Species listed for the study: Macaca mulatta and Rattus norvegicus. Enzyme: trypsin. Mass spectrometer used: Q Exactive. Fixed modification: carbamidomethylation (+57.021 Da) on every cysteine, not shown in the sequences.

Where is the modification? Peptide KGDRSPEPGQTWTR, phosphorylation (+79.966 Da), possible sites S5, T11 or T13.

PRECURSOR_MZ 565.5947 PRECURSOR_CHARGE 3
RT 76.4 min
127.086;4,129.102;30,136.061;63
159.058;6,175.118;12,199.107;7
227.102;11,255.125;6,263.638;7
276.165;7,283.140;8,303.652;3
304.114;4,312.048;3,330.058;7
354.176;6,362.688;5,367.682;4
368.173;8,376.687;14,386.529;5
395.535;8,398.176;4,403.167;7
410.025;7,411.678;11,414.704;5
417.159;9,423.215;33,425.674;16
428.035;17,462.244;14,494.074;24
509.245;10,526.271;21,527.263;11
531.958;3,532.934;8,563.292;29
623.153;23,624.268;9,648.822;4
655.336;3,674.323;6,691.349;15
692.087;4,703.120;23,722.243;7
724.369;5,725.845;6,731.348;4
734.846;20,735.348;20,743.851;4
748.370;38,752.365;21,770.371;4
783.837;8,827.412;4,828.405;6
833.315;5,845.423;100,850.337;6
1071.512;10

The modified residue is S5: KGDRS(ph)PEPGQTWTR. What is seen for y7²⁺ at 423.215, y6 at 748.370 and y7 at 845.423 fits S5 and does not fit T11. Fits S5, not T13: y7²⁺ at 423.215, y6 at 748.370 and y7 at 845.423.

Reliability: 99%
Annotation: 175.12 = y1, 199.11 = internal PE-CO, 227.10 = internal PE, 263.64 = b5-H3PO4²⁺, 276.17 = y2, 283.14 = b3-H2O, 304.11 = b5-NH3²⁺, 376.69 = b7-H3PO4²⁺, 414.70 = y7-NH3²⁺, 417.16 = b7-NH3²⁺, 423.22 = y7²⁺, 425.67 = b7²⁺, 462.24 = y3, 526.27 = b5-H3PO4, 527.26 = y9-H2O²⁺, 532.93 = prec-H3PO4³⁺, 563.29 = y4, 648.82 = y11-H3PO4²⁺, 674.32 = y5-NH3, 691.35 = y5, 731.35 = y6-NH3, 734.85 = y13-H3PO4²⁺, 735.35 = y13-H3PO4²⁺+i, 748.37 = y6, 752.37 = b7-H3PO4, 783.84 = y13²⁺, 827.41 = y7-H2O, 833.32 = b7-NH3, 845.42 = y7, 850.34 = b7, 1071.51 = y9